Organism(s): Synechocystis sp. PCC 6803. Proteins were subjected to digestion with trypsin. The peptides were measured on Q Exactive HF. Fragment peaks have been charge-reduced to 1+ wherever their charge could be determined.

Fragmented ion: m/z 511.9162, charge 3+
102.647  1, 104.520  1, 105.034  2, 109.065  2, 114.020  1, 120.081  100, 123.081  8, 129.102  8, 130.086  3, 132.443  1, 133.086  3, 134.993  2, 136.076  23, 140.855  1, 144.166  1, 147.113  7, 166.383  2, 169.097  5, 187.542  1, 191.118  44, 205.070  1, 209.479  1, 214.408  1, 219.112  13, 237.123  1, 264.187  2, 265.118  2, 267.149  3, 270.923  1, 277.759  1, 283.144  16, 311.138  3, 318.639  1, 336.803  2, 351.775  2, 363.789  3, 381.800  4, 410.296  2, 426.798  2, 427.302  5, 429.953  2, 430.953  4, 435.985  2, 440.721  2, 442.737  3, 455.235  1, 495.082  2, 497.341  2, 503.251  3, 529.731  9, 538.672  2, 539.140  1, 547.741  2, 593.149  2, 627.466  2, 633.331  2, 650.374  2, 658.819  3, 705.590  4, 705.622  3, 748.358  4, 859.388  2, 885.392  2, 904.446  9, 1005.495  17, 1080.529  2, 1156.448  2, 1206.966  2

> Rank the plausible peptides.
AFFYTGVDRSNEK, 0.99

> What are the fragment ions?
mz,ion
120.08,Imm-F
129.10,y1-H2O
130.09,y1-NH3
136.08,Imm-Y
147.11,y1
191.12,a2
219.11,b2
237.12,int. YT-CO
265.12,int. YT
283.14,int. FY-CO
311.14,int. FY
503.25,y9++
633.33,y5
748.36,y6
904.45,y8
1005.50,y9

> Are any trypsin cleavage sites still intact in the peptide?
Yes, 1; the enzyme did not cut after R9.

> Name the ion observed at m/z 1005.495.
The ion observed at m/z 1005.495 is y9. It represents the last 9 residues (TGVDRSNEK), charge 1+.

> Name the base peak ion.
Identity of m/z 120.081: Imm-F - the immonium ion of phenylalanine.